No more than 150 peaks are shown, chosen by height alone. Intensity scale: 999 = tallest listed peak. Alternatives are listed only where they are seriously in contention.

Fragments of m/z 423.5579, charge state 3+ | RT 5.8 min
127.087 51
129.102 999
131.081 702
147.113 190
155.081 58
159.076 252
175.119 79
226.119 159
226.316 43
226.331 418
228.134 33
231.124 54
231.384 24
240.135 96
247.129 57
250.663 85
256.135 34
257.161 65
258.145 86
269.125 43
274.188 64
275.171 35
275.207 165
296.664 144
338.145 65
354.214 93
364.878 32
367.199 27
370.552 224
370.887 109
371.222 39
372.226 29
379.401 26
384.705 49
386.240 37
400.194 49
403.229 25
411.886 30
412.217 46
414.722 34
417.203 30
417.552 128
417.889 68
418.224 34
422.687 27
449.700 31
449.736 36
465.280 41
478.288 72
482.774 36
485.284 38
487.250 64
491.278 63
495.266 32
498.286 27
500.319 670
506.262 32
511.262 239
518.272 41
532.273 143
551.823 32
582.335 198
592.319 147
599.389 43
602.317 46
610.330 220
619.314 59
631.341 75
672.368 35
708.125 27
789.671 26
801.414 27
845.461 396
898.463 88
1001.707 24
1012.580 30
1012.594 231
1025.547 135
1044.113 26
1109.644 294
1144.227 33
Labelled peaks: {"175.119": "y1 +R", "274.188": "y2 +V", "403.229": "y3 +E", "532.273": "y4 +E", "631.341": "y5 +V", "384.705": "y6^2 +H", "506.262": "y8^2 +DK", "258.145": "b2 +EK", "257.161": "y2-17", "240.135": "b2-18", "417.552": "parent-18^3", "417.889": "parent-18^3 iso1", "418.224": "parent-18^3 iso2"}
Call: EKDKHVEEVR
Assignment confidence: probable
Next best: none
Formula: C53H89N17O19
Backbone bonds with an ion: 7 of 9
Precursor neutral mass: 1267.652 Da
Residues whose order the peaks leave open: E1-K2, D3-K4

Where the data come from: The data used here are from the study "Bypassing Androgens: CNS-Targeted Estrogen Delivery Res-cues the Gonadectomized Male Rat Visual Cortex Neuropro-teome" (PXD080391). The sample originates from Rattus norvegicus. Recorded for this sample: strain: Brown Norway; material: visual cortex; treatment: orchiectomy. Peptides were generated by digestion with trypsin. Spectrometer: Orbitrap Exploris 480.